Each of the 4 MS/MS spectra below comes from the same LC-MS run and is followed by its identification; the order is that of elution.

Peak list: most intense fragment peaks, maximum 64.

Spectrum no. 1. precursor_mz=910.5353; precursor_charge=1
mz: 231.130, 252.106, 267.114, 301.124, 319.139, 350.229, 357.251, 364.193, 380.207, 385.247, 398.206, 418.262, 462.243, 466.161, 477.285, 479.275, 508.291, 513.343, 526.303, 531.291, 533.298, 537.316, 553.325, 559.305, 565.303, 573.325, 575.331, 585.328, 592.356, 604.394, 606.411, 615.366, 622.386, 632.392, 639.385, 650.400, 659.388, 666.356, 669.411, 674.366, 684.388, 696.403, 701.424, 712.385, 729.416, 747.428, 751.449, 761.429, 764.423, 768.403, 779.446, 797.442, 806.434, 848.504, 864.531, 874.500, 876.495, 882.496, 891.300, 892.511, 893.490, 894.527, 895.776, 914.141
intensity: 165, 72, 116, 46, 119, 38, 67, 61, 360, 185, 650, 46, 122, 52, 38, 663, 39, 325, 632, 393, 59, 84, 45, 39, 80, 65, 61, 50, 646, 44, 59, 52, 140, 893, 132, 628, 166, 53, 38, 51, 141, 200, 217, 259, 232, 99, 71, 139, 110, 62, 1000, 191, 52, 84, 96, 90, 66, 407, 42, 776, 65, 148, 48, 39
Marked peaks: b_7 (779.446), b_6-18 (632.392), y_3 (398.206), y_4 (526.303), b_6 (650.400), b_5 (513.343), y_6 (696.403), b_4 (385.247), b_7-18 (761.429), y_5 (639.385), int(HE) (267.114), a_7 (751.449), a_4 (357.251), y_4-18 (508.291)
Proposed sequence: LTGIKHEL, very high
PTMs: none; Bonds covered: 6 of 7; Protein's organism: Homo sapiens; Observed mass: 909.528 Da

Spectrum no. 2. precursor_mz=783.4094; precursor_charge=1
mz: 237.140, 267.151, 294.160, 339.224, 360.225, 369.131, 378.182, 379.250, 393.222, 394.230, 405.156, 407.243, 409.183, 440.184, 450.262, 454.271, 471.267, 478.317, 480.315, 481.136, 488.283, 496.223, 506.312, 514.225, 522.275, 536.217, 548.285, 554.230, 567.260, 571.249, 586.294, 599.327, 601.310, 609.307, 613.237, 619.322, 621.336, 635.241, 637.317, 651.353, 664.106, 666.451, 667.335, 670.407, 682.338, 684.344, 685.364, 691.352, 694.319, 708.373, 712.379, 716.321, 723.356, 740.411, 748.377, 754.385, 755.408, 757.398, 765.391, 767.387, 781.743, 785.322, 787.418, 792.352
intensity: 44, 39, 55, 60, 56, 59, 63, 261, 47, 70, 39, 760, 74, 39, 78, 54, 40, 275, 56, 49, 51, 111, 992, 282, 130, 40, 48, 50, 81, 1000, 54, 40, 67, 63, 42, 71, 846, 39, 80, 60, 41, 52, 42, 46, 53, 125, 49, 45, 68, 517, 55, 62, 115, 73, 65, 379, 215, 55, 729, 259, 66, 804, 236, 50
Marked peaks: y_6 (571.249), b_5 (506.312), b_6 (621.336), b_4 (407.243), precursor-18 (765.391), b_7 (708.373), y_5 (514.225), a_5 (478.317), a_4 (379.250), y_7 (684.344), y_5-18 (496.223), int(GHVD) (409.183), int(GHV) (294.160), int(HV) (237.140)
Proposed sequence: VIGHVDSG, high
PTMs: none; Bonds covered: 7 of 7; Observed mass: 782.402 Da

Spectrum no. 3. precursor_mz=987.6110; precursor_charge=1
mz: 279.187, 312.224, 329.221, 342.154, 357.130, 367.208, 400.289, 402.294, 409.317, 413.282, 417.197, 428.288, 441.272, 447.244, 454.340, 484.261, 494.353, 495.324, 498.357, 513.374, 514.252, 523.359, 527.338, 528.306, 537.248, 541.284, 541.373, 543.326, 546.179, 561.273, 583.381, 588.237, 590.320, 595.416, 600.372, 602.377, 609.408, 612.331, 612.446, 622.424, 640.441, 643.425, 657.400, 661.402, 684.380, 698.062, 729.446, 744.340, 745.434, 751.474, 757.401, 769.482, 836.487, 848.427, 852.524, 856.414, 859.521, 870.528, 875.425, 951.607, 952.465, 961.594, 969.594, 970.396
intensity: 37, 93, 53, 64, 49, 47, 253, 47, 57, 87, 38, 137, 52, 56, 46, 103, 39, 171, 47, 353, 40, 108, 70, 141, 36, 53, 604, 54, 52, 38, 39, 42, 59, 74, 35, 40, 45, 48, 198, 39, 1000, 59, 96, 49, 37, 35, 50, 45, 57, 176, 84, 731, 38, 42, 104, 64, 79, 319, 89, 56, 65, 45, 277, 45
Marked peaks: b_6 (640.441), b_7 (769.482), b_5 (541.373), a_5 (513.374), b_8 (870.528), precursor-18 (969.594), a_4 (400.289), a_6 (612.446), b_7-18 (751.474), b_4 (428.288), b_5-18 (523.359), b_8-18 (852.524), int(VIV) (312.224), int(ISVI) (413.282), y_8 (859.521), y_4 (447.244), b_3 (329.221), int(VIVE) (441.272), b_6-18 (622.424)
Proposed sequence: KISVIVETV, high
PTMs: none; Bonds covered: 7 of 8; Protein's organism: Homo sapiens; Observed mass: 986.604 Da

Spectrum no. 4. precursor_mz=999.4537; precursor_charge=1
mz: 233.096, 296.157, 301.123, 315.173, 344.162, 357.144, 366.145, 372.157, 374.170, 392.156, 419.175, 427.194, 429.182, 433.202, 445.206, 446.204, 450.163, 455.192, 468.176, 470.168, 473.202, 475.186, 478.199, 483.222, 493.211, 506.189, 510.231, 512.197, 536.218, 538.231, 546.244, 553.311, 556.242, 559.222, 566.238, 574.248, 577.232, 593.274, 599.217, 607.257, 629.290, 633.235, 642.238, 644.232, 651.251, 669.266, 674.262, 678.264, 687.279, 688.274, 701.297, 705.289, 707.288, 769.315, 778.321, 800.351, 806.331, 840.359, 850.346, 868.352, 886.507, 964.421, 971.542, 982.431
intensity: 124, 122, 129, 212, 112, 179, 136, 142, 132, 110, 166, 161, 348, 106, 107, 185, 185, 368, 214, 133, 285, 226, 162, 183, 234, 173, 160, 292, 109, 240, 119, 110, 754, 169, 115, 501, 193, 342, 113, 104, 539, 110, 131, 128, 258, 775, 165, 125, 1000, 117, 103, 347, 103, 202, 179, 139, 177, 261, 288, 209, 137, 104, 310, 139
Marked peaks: b_7-18 (687.279), b_6-18 (556.242), b_6 (574.248), b_5-18 (455.192), b_7 (705.289), b_8-18 (850.346), b_5 (473.202), a_8 (840.359), b_8 (868.352), y_7 (800.351), b_7-18 iso1 (688.274), a_5 (445.206)
Proposed sequence: AQDGTTMYI, very high
PTMs: none; Bonds covered: 5 of 8; Protein's organism: Homo sapiens; Observed mass: 998.446 Da

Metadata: The biological source of the sample is Homo sapiens. Digestion protocol: none (no protease). Acquired on timsTOF SCP.